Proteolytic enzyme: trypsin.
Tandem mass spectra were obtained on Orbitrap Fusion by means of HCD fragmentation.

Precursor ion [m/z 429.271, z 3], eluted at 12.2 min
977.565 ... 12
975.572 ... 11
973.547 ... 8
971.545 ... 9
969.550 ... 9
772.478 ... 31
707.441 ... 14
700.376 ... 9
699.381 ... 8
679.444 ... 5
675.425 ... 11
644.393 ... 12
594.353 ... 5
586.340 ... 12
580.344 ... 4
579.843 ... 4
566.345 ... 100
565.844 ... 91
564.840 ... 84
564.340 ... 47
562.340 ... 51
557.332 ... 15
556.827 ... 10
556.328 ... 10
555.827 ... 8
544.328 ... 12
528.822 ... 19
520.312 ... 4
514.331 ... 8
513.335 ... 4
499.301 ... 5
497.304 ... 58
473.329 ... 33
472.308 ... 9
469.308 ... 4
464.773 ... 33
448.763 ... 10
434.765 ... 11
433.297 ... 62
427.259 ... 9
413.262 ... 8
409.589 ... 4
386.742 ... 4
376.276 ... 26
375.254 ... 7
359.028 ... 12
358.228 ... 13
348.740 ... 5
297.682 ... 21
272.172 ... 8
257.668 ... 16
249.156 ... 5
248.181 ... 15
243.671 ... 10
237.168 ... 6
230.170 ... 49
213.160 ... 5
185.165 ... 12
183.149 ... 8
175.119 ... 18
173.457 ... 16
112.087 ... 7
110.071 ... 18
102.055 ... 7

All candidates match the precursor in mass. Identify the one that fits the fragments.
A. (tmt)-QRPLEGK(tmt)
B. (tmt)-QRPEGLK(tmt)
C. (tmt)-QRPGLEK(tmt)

A

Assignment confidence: firm, 99%
Marked peaks: 102.055 = immonium E, 112.087 = immonium R-NH3, 230.170 = tag ion, 249.156 = b2-NH3^2, 257.668 = b2^2, 297.682 = b3-NH3^2, 358.228 = b1, 376.276 = y1, 386.742 = y5^2, 427.259 = b5^2, 433.297 = y2, 497.304 = b2-NH3, 514.331 = b2, 544.328 = y3-H2O, 562.340 = y3, 594.353 = b3-NH3, 675.425 = y4, 707.441 = b4-NH3, 772.478 = y5